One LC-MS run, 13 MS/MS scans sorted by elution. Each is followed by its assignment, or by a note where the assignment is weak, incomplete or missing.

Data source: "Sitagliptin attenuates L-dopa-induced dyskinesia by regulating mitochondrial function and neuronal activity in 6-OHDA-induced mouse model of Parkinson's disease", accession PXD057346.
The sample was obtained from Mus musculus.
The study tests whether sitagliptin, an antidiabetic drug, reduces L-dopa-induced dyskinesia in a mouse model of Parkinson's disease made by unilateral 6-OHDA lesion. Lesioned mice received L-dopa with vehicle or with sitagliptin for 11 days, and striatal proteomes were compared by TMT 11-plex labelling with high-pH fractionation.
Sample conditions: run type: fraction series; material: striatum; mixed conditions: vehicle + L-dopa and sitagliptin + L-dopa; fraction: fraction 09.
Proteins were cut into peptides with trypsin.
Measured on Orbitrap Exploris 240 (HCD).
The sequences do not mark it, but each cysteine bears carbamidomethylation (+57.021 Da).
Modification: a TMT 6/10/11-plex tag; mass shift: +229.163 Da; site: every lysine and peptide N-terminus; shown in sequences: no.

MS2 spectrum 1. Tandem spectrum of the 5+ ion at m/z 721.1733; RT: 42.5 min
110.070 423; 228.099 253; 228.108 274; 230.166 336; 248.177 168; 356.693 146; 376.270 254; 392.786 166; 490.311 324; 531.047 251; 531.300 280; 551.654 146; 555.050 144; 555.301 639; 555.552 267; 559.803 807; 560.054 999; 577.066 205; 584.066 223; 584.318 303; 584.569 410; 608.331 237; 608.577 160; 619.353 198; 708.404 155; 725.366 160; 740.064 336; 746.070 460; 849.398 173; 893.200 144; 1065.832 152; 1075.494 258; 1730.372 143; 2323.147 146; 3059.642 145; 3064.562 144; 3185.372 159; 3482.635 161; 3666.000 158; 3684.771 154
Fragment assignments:
mz,ion
376.27,y1
490.31,y2
619.35,y3
849.40,y5
1075.49,y7
746.07,b12 3+
110.07,immonium H
230.17,tag ion
Interpretation: KVIQWCTHHKDDPPPPEDDENK (fairly confident, 90%)
Monoisotopic mass: 3600.8806 Da
Precursor mass error: -14.0 ppm
Bonds covered: 6 of 21
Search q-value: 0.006
Protein: S-phase kinase-associated protein 1 (Skp1, Q9WTX5)

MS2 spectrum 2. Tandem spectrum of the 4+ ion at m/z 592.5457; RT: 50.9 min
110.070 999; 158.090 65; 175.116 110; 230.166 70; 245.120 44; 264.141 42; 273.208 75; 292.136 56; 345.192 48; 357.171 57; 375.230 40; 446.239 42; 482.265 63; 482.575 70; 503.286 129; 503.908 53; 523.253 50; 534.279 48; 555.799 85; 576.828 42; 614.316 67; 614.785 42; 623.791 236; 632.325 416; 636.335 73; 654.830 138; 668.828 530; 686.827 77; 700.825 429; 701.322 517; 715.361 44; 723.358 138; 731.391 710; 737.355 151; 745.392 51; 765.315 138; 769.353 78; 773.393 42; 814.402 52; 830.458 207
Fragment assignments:
mz,ion
175.12,y1
375.23,y3
503.29,y4
632.33,y5
731.39,y6
830.46,y7
745.39,y13 2+
345.19,b1
446.24,b2
765.32,b5
623.79,b9 2+
700.83,b11 2+
769.35,b12 2+
158.09,y1-NH3
245.12,y2-NH3
614.32,y5-H2O
701.32,b5-CH4SO
814.40,b6-CH4SO
614.79,b9-H2O 2+
292.14,internal PGH
357.17,internal VEQ
482.27,internal DLPR
523.25,internal PRDPG
110.07,immonium H
230.17,tag ion
Interpretation: DTM[+15.9949]GDLPRDPGHVVEQLSR (confident, 99%)
Monoisotopic mass: 2366.1851 Da
Precursor mass error: -13.3 ppm
Bonds covered: 12 of 18
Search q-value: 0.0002
Protein: Neuronal pentraxin-2 (Nptx2, O70340)

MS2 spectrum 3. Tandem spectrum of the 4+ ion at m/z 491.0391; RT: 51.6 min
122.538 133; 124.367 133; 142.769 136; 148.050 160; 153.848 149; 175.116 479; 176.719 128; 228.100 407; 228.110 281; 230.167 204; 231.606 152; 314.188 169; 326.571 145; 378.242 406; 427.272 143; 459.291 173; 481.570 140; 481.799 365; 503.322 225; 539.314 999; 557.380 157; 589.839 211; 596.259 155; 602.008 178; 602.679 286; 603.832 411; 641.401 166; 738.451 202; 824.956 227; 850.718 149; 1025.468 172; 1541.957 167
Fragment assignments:
mz,ion
175.12,y1
557.38,y4
378.24,y6 2+
481.80,b4 2+
539.31,b5 2+
603.83,b6 2+
314.19,y2-NH3
427.27,y3-NH3
641.40,y5-NH3
738.45,y6-NH3
230.17,tag ion
Interpretation: KIFDDEPTIIRR (fairly confident, 90%)
Monoisotopic mass: 1960.1511 Da
Precursor mass error: -12.1 ppm
Bonds covered: 5 of 11
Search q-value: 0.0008
Protein: UMP-CMP kinase 2, mitochondrial (Cmpk2, Q3U5Q7)

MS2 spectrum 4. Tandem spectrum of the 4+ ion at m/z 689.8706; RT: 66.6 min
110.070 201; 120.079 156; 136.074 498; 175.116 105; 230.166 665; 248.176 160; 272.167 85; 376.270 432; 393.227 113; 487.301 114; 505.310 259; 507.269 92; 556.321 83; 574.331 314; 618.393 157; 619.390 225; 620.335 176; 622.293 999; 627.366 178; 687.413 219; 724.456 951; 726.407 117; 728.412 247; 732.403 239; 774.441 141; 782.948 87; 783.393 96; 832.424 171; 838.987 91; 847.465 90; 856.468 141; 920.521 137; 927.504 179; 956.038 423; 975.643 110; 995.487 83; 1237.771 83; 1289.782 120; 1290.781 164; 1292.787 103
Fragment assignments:
mz,ion
376.27,y1
627.37,y4
728.41,y5
856.47,y6
927.50,y7
487.30,b3
574.33,b4
687.41,b5
774.44,b6
556.32,b4-H2O
110.07,immonium H
230.17,tag ion
Interpretation: SLGSLSQGSANATVLDVAQTGGHK (fairly confident, 90%)
Monoisotopic mass: 2755.4870 Da
Precursor mass error: -12.2 ppm
Bonds covered: 9 of 23
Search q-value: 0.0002
Protein: Rap guanine nucleotide exchange factor 2 (Rapgef2, Q8CHG7)
Probably mixed in: YNDPIYVKLEK, charge 3, m/z 690.40; its peaks: y2 505.31, b2 507.27, y3 618.39, b3 622.29, b5 832.42, y4 975.64, b6 995.49, y6 1237.77

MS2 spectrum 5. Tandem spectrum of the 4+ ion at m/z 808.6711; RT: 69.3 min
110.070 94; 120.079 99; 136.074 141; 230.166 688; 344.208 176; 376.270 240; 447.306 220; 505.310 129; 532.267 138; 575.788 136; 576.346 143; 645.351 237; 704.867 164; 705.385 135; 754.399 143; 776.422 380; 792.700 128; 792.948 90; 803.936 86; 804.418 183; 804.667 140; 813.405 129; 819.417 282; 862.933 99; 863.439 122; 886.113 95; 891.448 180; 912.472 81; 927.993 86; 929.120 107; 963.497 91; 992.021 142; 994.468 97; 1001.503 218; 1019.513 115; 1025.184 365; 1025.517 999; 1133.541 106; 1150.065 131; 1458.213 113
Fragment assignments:
mz,ion
376.27,y1
447.31,y2
576.35,y3
705.39,y4
776.42,y5
891.45,y6
704.87,y8 2+
754.40,y9 2+
803.94,y10 2+
927.99,y12 2+
992.02,y14 2+
963.50,y22 3+
344.21,b1
532.27,b3
645.35,b4
994.47,b7
575.79,b8 2+
813.41,b13 2+
862.93,b14 2+
912.47,b15 2+
819.42,b18 3+
886.11,b20 3+
929.12,b21 3+
1133.54,b8-NH3
804.42,prec-NH3 4+
120.08,immonium F
136.07,immonium Y
230.17,tag ion
804.67,prec-NH3 4+ isotope
863.44,b14 2+ isotope
Interpretation: NMGLYGERVGAFTVVCKDAEEAK (confident, 99%)
Monoisotopic mass: 3230.7036 Da
Precursor mass error: -14.9 ppm
Bonds covered: 16 of 22
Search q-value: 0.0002
Protein: Aspartate aminotransferase, mitochondrial (Got2, P05202)

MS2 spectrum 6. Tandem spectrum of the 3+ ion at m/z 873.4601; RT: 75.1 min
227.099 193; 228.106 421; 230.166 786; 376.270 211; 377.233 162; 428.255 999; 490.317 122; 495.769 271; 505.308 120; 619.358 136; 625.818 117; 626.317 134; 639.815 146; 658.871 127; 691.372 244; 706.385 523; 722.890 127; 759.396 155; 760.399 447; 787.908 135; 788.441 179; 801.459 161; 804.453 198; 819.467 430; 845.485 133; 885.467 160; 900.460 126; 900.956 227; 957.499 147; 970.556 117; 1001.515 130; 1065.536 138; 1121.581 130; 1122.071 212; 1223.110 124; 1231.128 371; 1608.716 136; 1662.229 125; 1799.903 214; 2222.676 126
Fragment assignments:
mz,ion
376.27,y1
505.31,y2
691.37,y4
804.45,y5
722.89,y10 2+
1799.90,y13
900.46,y13 2+
1121.58,y17 2+
377.23,b1
490.32,b2
619.36,b3
706.39,b4
819.47,b5
1122.07,b17 2+
801.46,b5-H2O
230.17,tag ion
900.96,y13 2+ isotope
Interpretation: FLESLPEEEQQRVLGEEK (confident, 99%)
Monoisotopic mass: 2617.4005 Da
Precursor mass error: -16.0 ppm
Bonds covered: 10 of 17
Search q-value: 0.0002
Protein: Nucleolar transcription factor 1 (Ubtf, P25976)

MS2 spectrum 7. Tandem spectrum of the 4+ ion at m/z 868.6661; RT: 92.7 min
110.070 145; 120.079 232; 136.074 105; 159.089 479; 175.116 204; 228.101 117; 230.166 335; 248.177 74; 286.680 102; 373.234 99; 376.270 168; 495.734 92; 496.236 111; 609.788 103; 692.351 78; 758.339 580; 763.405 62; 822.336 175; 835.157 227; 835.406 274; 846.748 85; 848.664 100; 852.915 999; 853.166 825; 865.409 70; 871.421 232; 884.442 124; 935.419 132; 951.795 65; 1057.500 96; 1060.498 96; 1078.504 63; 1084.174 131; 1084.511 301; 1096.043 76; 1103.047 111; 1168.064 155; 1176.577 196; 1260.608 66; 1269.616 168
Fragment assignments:
mz,ion
175.12,y1
286.68,y4 2+
495.73,y7 2+
609.79,y9 2+
692.35,y14 3+
822.34,b5
935.42,b6
1260.61,y17-NH3 2+
758.34,b5-CH4SO
871.42,b6-CH4SO
1057.50,b7-CH4SO
1168.06,b15-H2O 2+
763.41,internal FEEK
120.08,immonium F
159.09,immonium W
230.17,tag ion
496.24,y7 2+ isotope
Interpretation: M[+15.9949]NESDIWFEEKLQEVECEEQRLR (fairly confident, 90%)
Monoisotopic mass: 3470.6852 Da
Precursor mass error: -14.4 ppm
Bonds covered: 7 of 22
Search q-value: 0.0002
Protein: Sorting nexin-1 (Snx1, Q9WV80)

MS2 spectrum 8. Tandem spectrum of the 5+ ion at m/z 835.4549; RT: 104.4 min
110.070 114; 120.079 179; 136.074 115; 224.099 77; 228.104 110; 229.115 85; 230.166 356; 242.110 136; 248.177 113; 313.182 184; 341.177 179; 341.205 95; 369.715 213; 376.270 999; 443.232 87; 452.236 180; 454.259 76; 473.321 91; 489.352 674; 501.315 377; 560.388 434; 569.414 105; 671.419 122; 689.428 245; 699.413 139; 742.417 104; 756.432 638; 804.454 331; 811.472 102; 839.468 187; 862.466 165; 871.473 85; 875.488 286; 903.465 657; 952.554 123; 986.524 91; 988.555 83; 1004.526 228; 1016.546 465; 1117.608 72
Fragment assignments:
mz,ion
376.27,y1
489.35,y2
560.39,y3
689.43,y4
804.45,y5
875.49,y6
1004.53,y7
1117.61,y8
501.32,b3
699.41,b5
756.43,b6
903.47,b7
1016.55,b8
671.42,y4-H2O
986.52,y7-H2O
839.47,b7-CH4SO
952.55,b8-CH4SO
473.32,a3
988.56,a8
224.10,internal PSG-H2O
229.12,internal VE
242.11,internal PSG
341.18,internal PSGV
454.26,internal PSGVL
230.17,tag ion
Interpretation: GLTPTGM[+15.9949]LPSGVLSGGKQTLQSATVEAIEADEAIK (fairly confident, 90%)
Monoisotopic mass: 4172.2859 Da
Precursor mass error: -11.4 ppm
Bonds covered: 13 of 34
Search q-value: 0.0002
Protein: Protein phosphatase 3 catalytic subunit alpha (Ppp3ca, P63328)

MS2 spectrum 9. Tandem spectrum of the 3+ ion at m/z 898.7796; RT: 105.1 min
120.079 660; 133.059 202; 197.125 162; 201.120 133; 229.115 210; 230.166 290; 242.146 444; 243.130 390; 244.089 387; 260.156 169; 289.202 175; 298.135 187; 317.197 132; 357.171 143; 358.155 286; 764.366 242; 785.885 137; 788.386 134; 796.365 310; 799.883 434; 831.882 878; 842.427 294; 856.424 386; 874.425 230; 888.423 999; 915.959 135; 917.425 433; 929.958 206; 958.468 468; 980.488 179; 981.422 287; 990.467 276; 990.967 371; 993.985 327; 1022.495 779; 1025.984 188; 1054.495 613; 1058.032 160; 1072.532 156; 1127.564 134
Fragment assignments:
mz,ion
260.16,y2
317.20,b1
981.42,b7
796.37,b12 2+
831.88,b13 2+
888.42,b14 2+
990.47,b16 2+
1025.98,b17 2+
1054.50,b18 2+
242.15,y2-H2O
243.13,y2-NH3
357.17,y3-H2O
358.16,y3-NH3
788.39,b6-CH4SO
917.43,b7-CH4SO
289.20,a1
201.12,internal VE-CO
229.12,internal VE
244.09,internal DQ
120.08,immonium F
230.17,tag ion
990.97,b16 2+ isotope
Interpretation: SM[+15.9949]ATSEEPRVEEAIFGAGVLDQL (fairly confident, 90%)
Monoisotopic mass: 2693.3421 Da
Precursor mass error: -9.3 ppm
Bonds covered: 9 of 22
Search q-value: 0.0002
Protein: Protein ENTREP2 (Entrep2, Q6A044)

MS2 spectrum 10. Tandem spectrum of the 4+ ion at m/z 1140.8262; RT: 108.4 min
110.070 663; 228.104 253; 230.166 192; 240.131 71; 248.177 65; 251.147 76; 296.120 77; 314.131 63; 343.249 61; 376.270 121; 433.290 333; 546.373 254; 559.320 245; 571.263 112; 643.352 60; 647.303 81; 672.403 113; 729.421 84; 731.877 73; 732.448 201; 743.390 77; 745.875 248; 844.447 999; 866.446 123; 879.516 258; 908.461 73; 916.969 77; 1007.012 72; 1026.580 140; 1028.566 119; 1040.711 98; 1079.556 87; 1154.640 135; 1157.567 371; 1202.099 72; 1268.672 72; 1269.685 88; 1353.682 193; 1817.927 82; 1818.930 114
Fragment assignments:
mz,ion
376.27,y1
433.29,y2
546.37,y3
732.45,y4
879.52,y5
1026.58,y6
1154.64,y7
1268.67,y8
1817.93,y13
1079.56,y17 2+
343.25,b1
559.32,b3
672.40,b4
729.42,b5
844.45,b6
1157.57,b9
1353.68,b11
745.88,b12 2+
866.45,b14 2+
916.97,b15 2+
1202.10,b21 2+
908.46,b15-NH3 2+
1007.01,b17-H2O 2+
240.13,internal PAA
251.15,internal HL
296.12,internal PSE-H2O
314.13,internal PSE
571.26,internal PTLGSD
647.30,internal PSEPVH
110.07,immonium H
230.17,tag ion
1269.69,y8 isotope
1818.93,y13 isotope
Interpretation: LTDLGDPSEPVHLQTPTLGSDPAATPDLSHNQFFWLGK (confident, 99%)
Monoisotopic mass: 4559.3378 Da
Precursor mass error: -13.6 ppm
Bonds covered: 20 of 37
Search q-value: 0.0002
Protein: Phospholipase D2 (Pld2, P97813)

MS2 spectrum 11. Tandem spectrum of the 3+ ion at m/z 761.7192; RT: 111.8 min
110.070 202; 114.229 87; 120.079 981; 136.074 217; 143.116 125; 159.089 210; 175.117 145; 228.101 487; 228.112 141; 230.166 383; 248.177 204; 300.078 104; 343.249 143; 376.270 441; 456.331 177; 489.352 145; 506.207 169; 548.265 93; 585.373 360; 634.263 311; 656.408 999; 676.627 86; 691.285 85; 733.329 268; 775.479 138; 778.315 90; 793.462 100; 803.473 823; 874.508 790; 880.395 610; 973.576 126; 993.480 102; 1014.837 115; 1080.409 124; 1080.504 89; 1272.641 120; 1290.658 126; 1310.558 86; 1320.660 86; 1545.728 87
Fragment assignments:
mz,ion
175.12,y1
506.21,y4
634.26,y5
733.33,y6
880.40,y7
993.48,y8
1080.50,y9
1310.56,y11
343.25,b1
456.33,b2
585.37,b3
656.41,b4
803.47,b5
874.51,b6
973.58,b7
1290.66,b10
1272.64,b10-H2O
775.48,a5
120.08,immonium F
230.17,tag ion
Interpretation: ILEAFAVDDSIFVQNCGR (confident, 99%)
Monoisotopic mass: 2282.1568 Da
Precursor mass error: -9.2 ppm
Bonds covered: 14 of 17
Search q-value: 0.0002
Protein: Phosphatidylinositol 3,4,5-trisphosphate-dependent Rac exchanger 1 protein (Prex1, Q69ZK0)

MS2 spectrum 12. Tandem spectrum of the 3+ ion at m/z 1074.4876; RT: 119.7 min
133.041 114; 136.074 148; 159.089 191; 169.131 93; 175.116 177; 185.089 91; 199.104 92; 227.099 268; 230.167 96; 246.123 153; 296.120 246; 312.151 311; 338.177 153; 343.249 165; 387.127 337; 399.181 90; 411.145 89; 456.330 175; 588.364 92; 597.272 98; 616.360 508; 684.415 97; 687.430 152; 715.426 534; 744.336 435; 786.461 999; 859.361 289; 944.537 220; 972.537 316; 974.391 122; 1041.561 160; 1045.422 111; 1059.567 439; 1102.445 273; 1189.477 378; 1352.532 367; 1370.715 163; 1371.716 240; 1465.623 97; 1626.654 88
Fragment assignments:
mz,ion
175.12,y1
338.18,y2
597.27,y4
744.34,y5
859.36,y6
974.39,y7
1045.42,y8
1102.45,y9
1189.48,y10
1352.53,y11
1465.62,y12
343.25,b1
456.33,b2
616.36,b3
715.43,b4
786.46,b5
972.54,b6
1059.57,b7
1370.72,b10
1041.56,b7-H2O
588.36,a3
687.43,a4
944.54,a6
185.09,internal SP
199.10,internal PE-CO
227.10,internal PE
312.15,internal PVD
387.13,internal PEC
399.18,internal SPVD
133.04,immonium C(cam)
136.07,immonium Y
159.09,immonium W
230.17,tag ion
1371.72,b10 isotope
Interpretation: LLCVAWSPVDPECIYSGADDFCVYR (confident, 99%)
Monoisotopic mass: 3220.4871 Da
Precursor mass error: -14.3 ppm
Bonds covered: 19 of 24
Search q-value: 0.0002
Protein: Gem-associated protein 5 (Gemin5, Q8BX17)

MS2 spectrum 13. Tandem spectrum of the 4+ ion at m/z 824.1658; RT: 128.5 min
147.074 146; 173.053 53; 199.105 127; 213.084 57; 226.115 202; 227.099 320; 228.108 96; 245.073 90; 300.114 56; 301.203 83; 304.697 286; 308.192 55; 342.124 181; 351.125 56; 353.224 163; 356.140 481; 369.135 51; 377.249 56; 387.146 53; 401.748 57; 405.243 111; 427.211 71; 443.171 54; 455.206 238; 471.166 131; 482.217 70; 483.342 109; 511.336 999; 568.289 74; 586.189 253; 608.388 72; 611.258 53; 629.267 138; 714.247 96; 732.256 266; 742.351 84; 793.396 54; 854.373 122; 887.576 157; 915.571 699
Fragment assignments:
mz,ion
147.07,y2
732.26,y7
301.20,b1
511.34,b3
608.39,b4
915.57,b7
714.25,y7-H2O
483.34,a3
887.58,a7
300.11,internal PDS
308.19,internal PLP
342.12,internal PED
356.14,internal PEE
387.15,internal PDSS
405.24,internal PLPP
455.21,internal PEEV
471.17,internal PEDE
568.29,internal PEEVI
586.19,internal PEDED
629.27,internal PDSSLE
Interpretation: APLPPPLPEEVIPQPDSSLEILPEDEDGA (tentative, 60%) or another sequence or form (tentative, 40%)